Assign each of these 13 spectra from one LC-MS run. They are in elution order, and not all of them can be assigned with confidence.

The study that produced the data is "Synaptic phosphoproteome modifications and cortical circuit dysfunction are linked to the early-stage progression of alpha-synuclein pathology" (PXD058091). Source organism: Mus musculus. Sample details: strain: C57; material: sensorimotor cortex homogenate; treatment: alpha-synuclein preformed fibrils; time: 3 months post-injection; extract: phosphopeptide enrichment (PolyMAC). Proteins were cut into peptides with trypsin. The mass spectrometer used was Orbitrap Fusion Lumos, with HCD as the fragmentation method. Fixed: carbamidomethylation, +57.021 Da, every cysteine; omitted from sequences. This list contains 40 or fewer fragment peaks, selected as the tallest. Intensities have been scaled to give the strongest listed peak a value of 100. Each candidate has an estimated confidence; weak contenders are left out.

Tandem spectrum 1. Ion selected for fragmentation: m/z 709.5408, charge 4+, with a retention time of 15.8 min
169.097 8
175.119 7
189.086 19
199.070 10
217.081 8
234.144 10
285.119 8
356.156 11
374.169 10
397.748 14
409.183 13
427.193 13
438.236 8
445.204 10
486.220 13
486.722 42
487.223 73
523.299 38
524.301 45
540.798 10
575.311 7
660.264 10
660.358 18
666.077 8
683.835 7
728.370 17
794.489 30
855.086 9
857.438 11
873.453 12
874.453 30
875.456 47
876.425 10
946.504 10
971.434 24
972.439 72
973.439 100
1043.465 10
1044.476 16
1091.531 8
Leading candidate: DTDSTGSPDRDGM[Oxidation]QPS[Phospho]PHEPPYHSK at M+1, probability 0.20; else DTDSTGS[Phospho]PDRDGM[Oxidation]QPSPHEPPYHSK at M+1, probability 0.10
Localization is not certain.
Peak labels, taking the likeliest candidate:
m/z 234.144: y2
m/z 728.370: y6
m/z 1091.531: y9
m/z 217.081: b2
m/z 199.070: b2-H2O
m/z 189.086: a2

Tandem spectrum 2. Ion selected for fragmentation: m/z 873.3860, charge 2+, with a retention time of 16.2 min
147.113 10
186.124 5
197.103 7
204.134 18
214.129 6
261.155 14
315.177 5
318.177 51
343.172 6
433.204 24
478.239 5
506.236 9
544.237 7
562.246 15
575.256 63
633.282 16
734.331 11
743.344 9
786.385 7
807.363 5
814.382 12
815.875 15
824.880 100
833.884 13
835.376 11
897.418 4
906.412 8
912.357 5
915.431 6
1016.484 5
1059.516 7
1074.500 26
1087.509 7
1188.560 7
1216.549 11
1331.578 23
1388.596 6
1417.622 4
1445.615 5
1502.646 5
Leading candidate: GREYS[Phospho]PAATTAENGGGK, probability 0.90
Modified residues: phosphorylation on S5 | Mass error: +9.0 ppm | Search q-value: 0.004 | Species: Mus musculus | Termini: one end was not made by the enzyme | Order not fixed by the main ion series: G1-R2, S5-A8, T9-N13
Peak labels:
m/z 147.113: y1
m/z 204.134: y2
m/z 261.155: y3
m/z 318.177: y4
m/z 214.129: b2
m/z 343.172: b3
m/z 506.236: b4
m/z 912.357: b8
m/z 186.124: y2-H2O
m/z 544.237: y6-NH3
m/z 197.103: b2-NH3
m/z 575.256: b5-H3PO4
m/z 743.344: b7-H3PO4
m/z 814.382: b8-H3PO4
m/z 915.431: b9-H3PO4
m/z 1016.484: b10-H3PO4
m/z 1087.509: b11-H3PO4
m/z 1216.549: b12-H3PO4
m/z 315.177: a3
m/z 478.239: a4

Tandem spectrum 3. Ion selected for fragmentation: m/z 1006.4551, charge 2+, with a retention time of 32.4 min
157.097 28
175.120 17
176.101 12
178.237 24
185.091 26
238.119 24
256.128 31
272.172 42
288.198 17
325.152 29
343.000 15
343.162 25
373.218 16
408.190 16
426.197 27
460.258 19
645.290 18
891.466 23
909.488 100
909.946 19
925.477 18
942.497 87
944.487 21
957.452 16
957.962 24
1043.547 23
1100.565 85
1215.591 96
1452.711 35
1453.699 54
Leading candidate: SPAST[Phospho]SSVN[Deamidated]GTPGSQLSTPR, probability 0.90
Modified residues: phosphorylation on T5 and deamidation on N9 | Mass error: +3.0 ppm | Species: Mus musculus | Order not fixed by the main ion series: S1-P2, T5-V8, P12-S17
Peak labels:
m/z 175.120: y1
m/z 272.172: y2
m/z 373.218: y3
m/z 942.497: y9
m/z 1043.547: y10
m/z 1100.565: y11
m/z 1215.591: y12
m/z 185.091: b2
m/z 256.128: b3
m/z 343.162: b4
m/z 925.477: y9-NH3
m/z 238.119: b3-H2O
m/z 325.152: b4-H2O
m/z 426.197: b5-H3PO4
m/z 157.097: a2
m/z 957.452: p-H3PO4++

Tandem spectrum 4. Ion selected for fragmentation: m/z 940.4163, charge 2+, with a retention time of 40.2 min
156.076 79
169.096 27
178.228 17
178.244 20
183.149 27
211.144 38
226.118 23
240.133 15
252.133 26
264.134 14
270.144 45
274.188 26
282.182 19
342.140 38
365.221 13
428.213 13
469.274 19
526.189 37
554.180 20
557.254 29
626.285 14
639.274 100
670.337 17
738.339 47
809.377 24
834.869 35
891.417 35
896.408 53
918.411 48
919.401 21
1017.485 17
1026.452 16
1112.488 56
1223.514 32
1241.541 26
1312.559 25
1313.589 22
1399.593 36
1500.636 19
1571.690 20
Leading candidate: LPATSAES[Phospho]ESAVISN[Deamidated]GEH, probability 0.50
Peak labels:
m/z 156.076: y1
m/z 342.140: y3
m/z 211.144: b2
m/z 282.182: b3
m/z 670.337: b7
m/z 1223.514: b12
m/z 526.189: y5-H2O
m/z 639.274: y6-H2O
m/z 738.339: y7-H2O
m/z 809.377: y8-H2O
m/z 896.408: y9-H2O
m/z 1112.488: y11-H3PO4
m/z 1312.559: y13-H3PO4
m/z 1399.593: y14-H3PO4
m/z 1500.636: y15-H3PO4
m/z 1571.690: y16-H3PO4
m/z 834.869: y17-H3PO4++
m/z 365.221: b4-H2O
m/z 183.149: a2
m/z 891.417: p-H3PO4++
m/z 169.096: internal PA
m/z 252.133: internal PAT-H2O
m/z 270.144: internal PAT
m/z 428.213: internal PATSA
m/z 557.254: internal PATSAE

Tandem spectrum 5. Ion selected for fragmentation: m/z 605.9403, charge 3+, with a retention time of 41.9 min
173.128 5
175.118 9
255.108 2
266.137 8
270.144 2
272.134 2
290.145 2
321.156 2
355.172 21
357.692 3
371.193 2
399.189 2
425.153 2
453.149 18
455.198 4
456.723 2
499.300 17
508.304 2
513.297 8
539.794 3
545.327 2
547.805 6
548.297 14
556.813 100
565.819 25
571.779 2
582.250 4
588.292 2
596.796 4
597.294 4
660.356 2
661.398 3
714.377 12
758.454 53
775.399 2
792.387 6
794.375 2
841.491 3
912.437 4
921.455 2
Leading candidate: NDGNCIHMVDN[Deamidated]GIVEK, probability 0.45
Peak labels:
m/z 545.327: y5
m/z 660.356: y6
m/z 571.779: y10++

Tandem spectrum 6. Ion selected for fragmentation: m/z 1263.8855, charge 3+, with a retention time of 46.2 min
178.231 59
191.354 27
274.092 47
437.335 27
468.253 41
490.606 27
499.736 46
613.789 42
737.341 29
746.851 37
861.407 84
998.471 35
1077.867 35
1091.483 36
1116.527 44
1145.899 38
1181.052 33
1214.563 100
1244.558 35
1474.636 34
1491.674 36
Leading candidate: SRGEGSSSLHASSFTPGTSPTSVSSLDEDSDSS[Phospho]PSHK at M+2, probability 0.35
Peak labels:
m/z 468.253: y4
m/z 861.407: b9
m/z 998.471: b10
m/z 499.736: b10++
m/z 1491.674: b15
m/z 1474.636: b15-NH3
m/z 737.341: b15-H2O++
m/z 1244.558: b26-NH3++

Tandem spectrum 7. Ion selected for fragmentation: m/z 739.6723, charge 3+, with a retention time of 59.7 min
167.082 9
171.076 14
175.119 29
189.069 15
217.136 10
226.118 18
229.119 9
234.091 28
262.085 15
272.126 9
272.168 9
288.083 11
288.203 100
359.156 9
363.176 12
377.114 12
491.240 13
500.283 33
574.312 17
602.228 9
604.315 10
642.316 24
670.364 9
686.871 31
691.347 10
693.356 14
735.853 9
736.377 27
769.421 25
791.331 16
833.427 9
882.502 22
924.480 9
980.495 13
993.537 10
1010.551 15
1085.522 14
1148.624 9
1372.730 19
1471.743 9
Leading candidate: CTDN[Deamidated]GVVPQHQLS[Phospho]ISPDIR, probability 0.65; else CTDNGVVPQHQLSIS[Phospho]PDIR at M+1, probability 0.20
Species: Mus musculus
Peak labels, taking the likeliest candidate:
m/z 175.119: y1
m/z 288.203: y2
m/z 500.283: y4
m/z 980.495: y8
m/z 735.853: y12++
m/z 262.085: b2
m/z 377.114: b3
m/z 769.421: y7-H3PO4
m/z 882.502: y8-H3PO4
m/z 1010.551: y9-H3PO4
m/z 574.312: y10-H3PO4++
m/z 1372.730: y12-H3PO4
m/z 686.871: y12-H3PO4++
m/z 234.091: a2
m/z 226.118: internal PQ
m/z 229.119: internal DI
m/z 272.126: internal N[Deamidated]GV
m/z 288.083: internal DN[Deamidated]G
m/z 363.176: internal PQH
m/z 491.240: internal PQHQ

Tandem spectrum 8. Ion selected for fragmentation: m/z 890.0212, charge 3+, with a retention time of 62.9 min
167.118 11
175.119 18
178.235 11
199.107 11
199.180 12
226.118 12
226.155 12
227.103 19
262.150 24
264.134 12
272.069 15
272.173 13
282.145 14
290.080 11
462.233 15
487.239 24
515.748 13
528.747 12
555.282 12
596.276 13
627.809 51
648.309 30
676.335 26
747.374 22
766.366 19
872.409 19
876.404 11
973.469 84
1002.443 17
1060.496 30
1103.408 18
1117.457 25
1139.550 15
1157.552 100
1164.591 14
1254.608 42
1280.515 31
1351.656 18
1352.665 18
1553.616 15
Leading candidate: ECS[Phospho]LS[Phospho]PKSTS[Phospho]PPPSPEVWAESR, probability 0.30; else ECSLS[Phospho]PKS[Phospho]TS[Phospho]PPPSPEVWAESR, probability 0.25; else ECS[Phospho]LS[Phospho]PKS[Phospho]TSPPPSPEVWAESR, probability 0.15; else ECSLS[Phospho]PKST[Phospho]S[Phospho]PPPSPEVWAESR, probability 0.10
Localization is not certain.
Peak labels, taking the likeliest candidate:
m/z 175.119: y1
m/z 262.150: y2
m/z 462.233: y4
m/z 648.309: y5
m/z 747.374: y6
m/z 973.469: y8
m/z 487.239: y8++
m/z 1060.496: y9
m/z 1157.552: y10
m/z 1254.608: y11
m/z 627.809: y11++
m/z 1351.656: y12
m/z 676.335: y12++
m/z 290.080: b2
m/z 1139.550: y10-H2O
m/z 272.069: b2-H2O
m/z 199.107: internal PE-CO
m/z 226.155: internal PK
m/z 227.103: internal PE
m/z 264.134: internal PPS-H2O
m/z 282.145: internal PPS
m/z 1352.665: y12 M+1

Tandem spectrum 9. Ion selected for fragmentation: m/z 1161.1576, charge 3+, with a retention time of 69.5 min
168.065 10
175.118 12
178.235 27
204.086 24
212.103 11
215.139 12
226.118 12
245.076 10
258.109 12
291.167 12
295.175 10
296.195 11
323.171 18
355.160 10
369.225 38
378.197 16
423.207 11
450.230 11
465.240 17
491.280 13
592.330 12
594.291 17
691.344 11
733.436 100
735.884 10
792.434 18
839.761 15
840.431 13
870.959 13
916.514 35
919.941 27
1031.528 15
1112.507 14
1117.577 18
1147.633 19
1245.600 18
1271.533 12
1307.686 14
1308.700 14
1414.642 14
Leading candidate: S[Phospho]TSENKEEDMLSGTEADAGCGLSDPNLTLSSGK at M+1, probability 0.15; else STSENKEEDMLSGTEADAGCGLS[Phospho]DPNLTLSSGK at M+1, probability 0.15; else STS[Phospho]ENKEEDMLSGTEADAGCGLSDPNLTLSSGK at M+1, probability 0.10; else STSENKEEDMLS[Phospho]GTEADAGCGLSDPNLTLSSGK at M+1, probability 0.05
Localization is not certain.
Peak labels, taking the likeliest candidate:
m/z 291.167: y3
m/z 378.197: y4
m/z 491.280: y5
m/z 592.330: y6
m/z 916.514: y9
m/z 1031.528: y10
m/z 258.109: b3-H3PO4

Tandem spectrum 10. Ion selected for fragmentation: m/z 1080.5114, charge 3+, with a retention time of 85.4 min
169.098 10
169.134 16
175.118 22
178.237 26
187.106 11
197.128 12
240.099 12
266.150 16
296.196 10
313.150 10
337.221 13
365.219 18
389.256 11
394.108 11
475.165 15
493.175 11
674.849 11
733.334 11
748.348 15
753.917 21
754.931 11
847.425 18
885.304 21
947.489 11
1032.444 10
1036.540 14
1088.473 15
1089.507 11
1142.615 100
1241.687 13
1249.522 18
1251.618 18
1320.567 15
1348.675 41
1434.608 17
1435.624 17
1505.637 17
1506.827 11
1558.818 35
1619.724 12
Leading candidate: M[Oxidation]HSSVTQATQTS[Phospho]PEVPLPSQSANFLDITR at M+1, probability 0.25; else M[Oxidation]HSS[Phospho]VTQATQTSPEVPLPSQSANFLDITR at M+1, probability 0.10; else M[Oxidation]HS[Phospho]SVTQATQTSPEVPLPSQSANFLDITR at M+1, probability 0.10; else M[Oxidation]HSSVT[Phospho]QATQTSPEVPLPSQSANFLDITR at M+1, probability 0.05
Localization is not certain.
Peak labels, taking the likeliest candidate:
m/z 175.118: y1
m/z 389.256: y3
m/z 1036.540: y9
m/z 1251.618: y11
m/z 1348.675: y12
m/z 674.849: y12++
m/z 1558.818: y14
m/z 313.150: internal PSQ

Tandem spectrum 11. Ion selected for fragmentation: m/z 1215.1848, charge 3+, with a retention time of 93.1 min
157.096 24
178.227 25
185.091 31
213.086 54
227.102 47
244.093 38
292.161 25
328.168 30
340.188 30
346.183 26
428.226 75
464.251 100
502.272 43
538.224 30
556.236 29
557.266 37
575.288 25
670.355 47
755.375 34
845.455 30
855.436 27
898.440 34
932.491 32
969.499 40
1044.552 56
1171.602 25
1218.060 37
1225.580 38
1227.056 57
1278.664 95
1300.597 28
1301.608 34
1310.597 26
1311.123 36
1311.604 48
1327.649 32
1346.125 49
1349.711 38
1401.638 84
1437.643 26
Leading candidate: TT[Phospho]STSNPSS[Phospho]PAPDWYKDFVTDTDAEVLEHSGK at M+1, probability 0.10; else TTSTS[Phospho]NPSS[Phospho]PAPDWYKDFVTDTDAEVLEHSGK at M+1, probability 0.10; else T[Phospho]TSTSNPSS[Phospho]PAPDWYKDFVTDTDAEVLEHSGK at M+1, probability 0.10; else TTSTSNPS[Phospho]S[Phospho]PAPDWYKDFVTDTDAEVLEHSGK at M+1, probability 0.05
Localization is not certain.
Peak labels, taking the likeliest candidate:
m/z 428.226: y4
m/z 557.266: y5
m/z 670.355: y6
m/z 969.499: y9
m/z 1300.597: y12
m/z 1401.638: y13
m/z 1310.597: y23++
m/z 1437.643: y25++
m/z 1218.060: y21-NH3++
m/z 1301.608: y23-H2O++
m/z 185.091: b2-H3PO4

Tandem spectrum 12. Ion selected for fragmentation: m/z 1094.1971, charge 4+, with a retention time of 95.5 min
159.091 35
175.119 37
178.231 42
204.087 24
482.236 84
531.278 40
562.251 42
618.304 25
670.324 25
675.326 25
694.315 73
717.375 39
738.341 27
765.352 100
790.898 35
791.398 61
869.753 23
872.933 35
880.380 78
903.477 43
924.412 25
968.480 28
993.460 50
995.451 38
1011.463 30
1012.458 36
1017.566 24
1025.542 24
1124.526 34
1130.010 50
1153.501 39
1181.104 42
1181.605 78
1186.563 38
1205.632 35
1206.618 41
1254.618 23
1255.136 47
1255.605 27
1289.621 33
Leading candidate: ATGWWS[Phospho]SDDNLDS[Phospho]DSGFLGGRPPGEPGGPFCLDAPDGSYR at M+1, probability 0.10; else ATGWWS[Phospho]SDDNLDSDS[Phospho]GFLGGRPPGEPGGPFCLDAPDGSYR at M+1, probability 0.10; else ATGWWS[Phospho]S[Phospho]DDNLDSDSGFLGGRPPGEPGGPFCLDAPDGSYR at M+1, probability 0.10; else ATGWWSS[Phospho]DDNLDS[Phospho]DSGFLGGRPPGEPGGPFCLDAPDGSYR at M+1, probability 0.05
Localization is not certain.
Peak labels, taking the likeliest candidate:
m/z 175.119: y1
m/z 482.236: y4
m/z 694.315: y6
m/z 765.352: y7
m/z 880.380: y8
m/z 993.460: y9
m/z 1153.501: y10
m/z 1130.010: y22++
m/z 1186.563: y23++
m/z 159.091: imm(W)

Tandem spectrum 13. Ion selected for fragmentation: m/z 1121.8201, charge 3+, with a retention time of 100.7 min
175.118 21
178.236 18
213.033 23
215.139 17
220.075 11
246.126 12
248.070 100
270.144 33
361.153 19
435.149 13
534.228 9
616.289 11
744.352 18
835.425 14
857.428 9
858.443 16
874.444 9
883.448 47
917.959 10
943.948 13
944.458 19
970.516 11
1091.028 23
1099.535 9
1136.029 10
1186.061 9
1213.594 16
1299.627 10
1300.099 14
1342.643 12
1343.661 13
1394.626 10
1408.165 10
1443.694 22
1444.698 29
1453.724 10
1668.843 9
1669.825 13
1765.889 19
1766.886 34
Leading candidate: SCLTN[Deamidated]GFDVFECS[Phospho]PPKTENELLQMFYR, probability 0.75; else SCLTNGFDVFECS[Phospho]PPKTENELLQMFYR at M+1, probability 0.10
The 1 Da shift has two readings: isotope or deamidation.
Species: Mus musculus
Peak labels, taking the likeliest candidate:
m/z 175.118: y1
m/z 616.289: y4
m/z 744.352: y5
m/z 857.428: y6
m/z 970.516: y7
m/z 1213.594: y9
m/z 1342.643: y10
m/z 1443.694: y11
m/z 1668.843: y13
m/z 1765.889: y14
m/z 883.448: y14++
m/z 248.070: b2
m/z 361.153: b3
m/z 874.444: y14-H2O++
m/z 917.959: y15-H3PO4++
m/z 1136.029: y18-H3PO4++
m/z 220.075: a2
m/z 215.139: internal LT
m/z 435.149: internal N[Deamidated]GFD
m/z 1444.698: y11 M+1
m/z 1766.886: y14 M+1